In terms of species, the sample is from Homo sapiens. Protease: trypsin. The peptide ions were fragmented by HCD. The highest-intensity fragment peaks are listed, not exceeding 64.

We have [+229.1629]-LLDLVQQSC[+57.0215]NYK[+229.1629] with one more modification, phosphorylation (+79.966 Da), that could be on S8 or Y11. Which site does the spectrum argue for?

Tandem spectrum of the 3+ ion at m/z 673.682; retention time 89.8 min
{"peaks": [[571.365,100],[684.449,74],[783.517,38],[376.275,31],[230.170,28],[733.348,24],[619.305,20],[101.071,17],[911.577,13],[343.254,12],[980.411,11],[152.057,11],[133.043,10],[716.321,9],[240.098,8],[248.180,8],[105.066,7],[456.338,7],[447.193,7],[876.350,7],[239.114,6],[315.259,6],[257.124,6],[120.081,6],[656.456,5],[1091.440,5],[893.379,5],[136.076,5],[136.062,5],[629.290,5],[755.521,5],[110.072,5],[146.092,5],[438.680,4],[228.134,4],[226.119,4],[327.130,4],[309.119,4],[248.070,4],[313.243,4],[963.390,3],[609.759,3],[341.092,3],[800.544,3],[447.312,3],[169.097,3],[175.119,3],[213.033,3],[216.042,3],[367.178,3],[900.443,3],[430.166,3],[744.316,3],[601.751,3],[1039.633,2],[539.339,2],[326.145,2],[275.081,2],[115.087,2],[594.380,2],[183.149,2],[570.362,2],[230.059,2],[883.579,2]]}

Result: site Y11, [+229.1629]-LLDLVQQSC[+57.0215]NY[+79.9663]K[+229.1629]. The fragment evidence, y4++ at 447.193, y3 at 733.348 and y4 at 893.379, agrees with Y11 but not with S8.

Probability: 99%
Labelled peaks:
immonium Q 101.071
immonium C(cam) 133.043
immonium Y 136.076
immonium Y(ph) 216.042
int(VQ) 228.134
int(SC[+57.0215]-H2O) 230.059
tag ion 230.170
int(SC[+57.0215]) 248.070
int(QQ) 257.124
int(C[+57.0215]N) 275.081
a1 315.259
b1 343.254
y3++ 367.178
y1 376.275
y4-NH3++ 438.680
y4++ 447.193
b2 456.338
b3 571.365
y7-H2O++ 609.759
y2 619.305
a4 656.456
b4 684.449
y3-NH3 716.321
y3 733.348
a5 755.521
b5 783.517
y4-NH3 876.350
a6 883.579
y4 893.379
b6 911.577
y5-NH3 963.390
y5 980.411
b7 1039.633
y6-NH3 1091.440